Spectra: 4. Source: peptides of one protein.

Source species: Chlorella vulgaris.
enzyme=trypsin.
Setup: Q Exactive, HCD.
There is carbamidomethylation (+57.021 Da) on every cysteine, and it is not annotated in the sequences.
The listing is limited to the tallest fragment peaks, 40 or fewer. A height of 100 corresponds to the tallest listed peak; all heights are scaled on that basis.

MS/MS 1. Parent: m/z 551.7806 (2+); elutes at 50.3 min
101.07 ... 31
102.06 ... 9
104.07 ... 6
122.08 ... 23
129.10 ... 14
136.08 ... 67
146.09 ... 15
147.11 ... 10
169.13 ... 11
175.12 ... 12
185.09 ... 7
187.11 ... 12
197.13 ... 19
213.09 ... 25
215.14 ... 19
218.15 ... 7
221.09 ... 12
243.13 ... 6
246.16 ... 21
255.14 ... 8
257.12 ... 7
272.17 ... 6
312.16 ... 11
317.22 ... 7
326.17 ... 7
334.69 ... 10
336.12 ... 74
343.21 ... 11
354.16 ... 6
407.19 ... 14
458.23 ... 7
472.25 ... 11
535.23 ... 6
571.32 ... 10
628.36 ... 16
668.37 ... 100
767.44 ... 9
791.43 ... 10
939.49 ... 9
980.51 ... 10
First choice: YGDVPVEAPR
Confidence in the match: almost certain
Assignments:
101.07 ... 31 "?"
102.06 ... 9 "imm(E)"
104.07 ... 6 "?"
122.08 ... 23 "?"
129.10 ... 14 "?"
136.08 ... 67 "imm(Y)"
146.09 ... 15 "?"
147.11 ... 10 "?"
169.13 ... 11 "internal VP-CO"
175.12 ... 12 "y1"
185.09 ... 7 "?"
187.11 ... 12 "?"
197.13 ... 19 "internal VP"
213.09 ... 25 "?"
215.14 ... 19 "?"
218.15 ... 7 "?"
221.09 ... 12 "b2"
243.13 ... 6 "?"
246.16 ... 21 "?"
255.14 ... 8 "y2-NH3"
257.12 ... 7 "?"
272.17 ... 6 "y2"
312.16 ... 11 "internal DVP"
317.22 ... 7 "?"
326.17 ... 7 "y6-NH3 2+"
334.69 ... 10 "y6 2+"
336.12 ... 74 "b3"
343.21 ... 11 "y3"
354.16 ... 6 "?"
407.19 ... 14 "?"
458.23 ... 7 "?"
472.25 ... 11 "y4"
535.23 ... 6 "?"
571.32 ... 10 "y5"
628.36 ... 16 "?"
668.37 ... 100 "y6"
767.44 ... 9 "y7"
791.43 ... 10 "?"
939.49 ... 9 "y9"
980.51 ... 10 "?"

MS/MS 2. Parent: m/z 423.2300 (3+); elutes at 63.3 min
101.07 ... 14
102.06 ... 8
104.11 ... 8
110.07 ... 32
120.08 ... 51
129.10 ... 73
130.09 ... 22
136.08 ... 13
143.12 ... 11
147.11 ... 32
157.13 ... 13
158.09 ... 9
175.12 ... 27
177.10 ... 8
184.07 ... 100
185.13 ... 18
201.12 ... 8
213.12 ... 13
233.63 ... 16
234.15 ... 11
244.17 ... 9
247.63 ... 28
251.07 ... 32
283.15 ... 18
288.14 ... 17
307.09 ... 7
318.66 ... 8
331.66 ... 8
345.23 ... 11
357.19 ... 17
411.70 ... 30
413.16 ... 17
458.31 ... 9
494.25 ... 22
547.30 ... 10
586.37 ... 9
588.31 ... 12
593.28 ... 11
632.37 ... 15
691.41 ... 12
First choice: RAEHAAEGVLSK
Confidence in the match: almost certain
Assignments:
101.07 ... 14 "?"
102.06 ... 8 "imm(E)"
104.11 ... 8 "?"
110.07 ... 32 "imm(H)"
120.08 ... 51 "?"
129.10 ... 73 "y1-H2O"
130.09 ... 22 "y1-NH3"
136.08 ... 13 "?"
143.12 ... 11 "?"
147.11 ... 32 "y1"
157.13 ... 13 "?"
158.09 ... 9 "?"
175.12 ... 27 "?"
177.10 ... 8 "?"
184.07 ... 100 "?"
185.13 ... 18 "?"
201.12 ... 8 "?"
213.12 ... 13 "?"
233.63 ... 16 "?"
234.15 ... 11 "y2"
244.17 ... 9 "?"
247.63 ... 28 "b4 2+"
251.07 ... 32 "?"
283.15 ... 18 "b5 2+"
288.14 ... 17 "?"
307.09 ... 7 "?"
318.66 ... 8 "b6 2+"
331.66 ... 8 "?"
345.23 ... 11 "?"
357.19 ... 17 "b3"
411.70 ... 30 "b8 2+"
413.16 ... 17 "?"
458.31 ... 9 "?"
494.25 ... 22 "b4"
547.30 ... 10 "?"
586.37 ... 9 "?"
588.31 ... 12 "?"
593.28 ... 11 "?"
632.37 ... 15 "y6"
691.41 ... 12 "?"

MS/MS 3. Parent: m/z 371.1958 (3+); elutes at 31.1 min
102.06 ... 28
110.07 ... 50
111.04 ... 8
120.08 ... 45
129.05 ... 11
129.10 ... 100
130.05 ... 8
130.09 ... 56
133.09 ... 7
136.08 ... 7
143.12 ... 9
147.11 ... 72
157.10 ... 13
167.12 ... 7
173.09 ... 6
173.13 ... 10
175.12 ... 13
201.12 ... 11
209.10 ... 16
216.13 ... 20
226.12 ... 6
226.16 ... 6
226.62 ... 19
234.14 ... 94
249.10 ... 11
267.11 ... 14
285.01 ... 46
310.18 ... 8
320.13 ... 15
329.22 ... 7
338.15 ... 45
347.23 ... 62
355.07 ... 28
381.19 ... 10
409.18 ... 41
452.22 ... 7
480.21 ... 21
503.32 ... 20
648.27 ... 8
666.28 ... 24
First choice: AEHAAEGVLSK
Confidence in the match: almost certain
Assignments:
102.06 ... 28 "imm(E)"
110.07 ... 50 "imm(H)"
111.04 ... 8 "?"
120.08 ... 45 "?"
129.05 ... 11 "?"
129.10 ... 100 "y1-H2O"
130.05 ... 8 "?"
130.09 ... 56 "y1-NH3"
133.09 ... 7 "?"
136.08 ... 7 "?"
143.12 ... 9 "?"
147.11 ... 72 "y1"
157.10 ... 13 "internal GV"
167.12 ... 7 "?"
173.09 ... 6 "a2"
173.13 ... 10 "internal LS-CO"
175.12 ... 13 "?"
201.12 ... 11 "internal LS"
209.10 ... 16 "internal HA"
216.13 ... 20 "y2-H2O"
226.12 ... 6 "?"
226.16 ... 6 "?"
226.62 ... 19 "?"
234.14 ... 94 "y2"
249.10 ... 11 "internal EH-H2O"
267.11 ... 14 "internal EH"
285.01 ... 46 "?"
310.18 ... 8 "?"
320.13 ... 15 "b3-H2O"
329.22 ... 7 "?"
338.15 ... 45 "b3"
347.23 ... 62 "y3"
355.07 ... 28 "?"
381.19 ... 10 "a4"
409.18 ... 41 "b4"
452.22 ... 7 "?"
480.21 ... 21 "?"
503.32 ... 20 "y5"
648.27 ... 8 "b7-H2O"
666.28 ... 24 "b7"

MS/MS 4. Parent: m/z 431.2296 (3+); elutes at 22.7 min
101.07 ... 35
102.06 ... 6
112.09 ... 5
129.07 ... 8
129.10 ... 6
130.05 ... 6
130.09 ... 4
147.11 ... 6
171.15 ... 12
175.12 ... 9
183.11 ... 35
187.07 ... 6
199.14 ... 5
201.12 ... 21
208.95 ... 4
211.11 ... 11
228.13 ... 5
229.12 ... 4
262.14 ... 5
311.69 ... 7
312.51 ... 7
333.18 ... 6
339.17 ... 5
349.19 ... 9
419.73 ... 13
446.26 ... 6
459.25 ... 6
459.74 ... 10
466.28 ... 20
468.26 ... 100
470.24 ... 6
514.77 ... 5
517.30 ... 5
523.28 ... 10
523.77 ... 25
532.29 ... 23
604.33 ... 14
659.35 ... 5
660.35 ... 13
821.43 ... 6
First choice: EVQPSERPPPR
Confidence in the match: almost certain
Assignments:
101.07 ... 35 "imm(Q)"
102.06 ... 6 "a1"
112.09 ... 5 "imm(R-NH3)"
129.07 ... 8 "?"
129.10 ... 6 "?"
130.05 ... 6 "?"
130.09 ... 4 "?"
147.11 ... 6 "?"
171.15 ... 12 "?"
175.12 ... 9 "y1"
183.11 ... 35 "?"
187.07 ... 6 "?"
199.14 ... 5 "?"
201.12 ... 21 "a2"
208.95 ... 4 "?"
211.11 ... 11 "b2-H2O"
228.13 ... 5 "internal VQ"
229.12 ... 4 "b2"
262.14 ... 5 "?"
311.69 ... 7 "y5 2+"
312.51 ... 7 "y8 3+"
333.18 ... 6 "?"
339.17 ... 5 "b3-H2O"
349.19 ... 9 "?"
419.73 ... 13 "y7 2+"
446.26 ... 6 "?"
459.25 ... 6 "y8-H2O 2+"
459.74 ... 10 "y8-NH3 2+"
466.28 ... 20 "y4"
468.26 ... 100 "y8 2+"
470.24 ... 6 "internal PSER"
514.77 ... 5 "?"
517.30 ... 5 "?"
523.28 ... 10 "y9-H2O 2+"
523.77 ... 25 "y9-NH3 2+"
532.29 ... 23 "y9 2+"
604.33 ... 14 "?"
659.35 ... 5 "?"
660.35 ... 13 "?"
821.43 ... 6 "y7-NH3"

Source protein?
Uncharacterized protein (D9Q98_001400, A0A9D4TZZ6).

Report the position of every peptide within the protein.
EVQPSERPPPR (15-25), RAEHAAEGVLSK (276-287), AEHAAEGVLSK (277-287), YGDVPVEAPR (321-330).

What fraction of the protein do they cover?
Out of 337 residues, 33; that is 10%.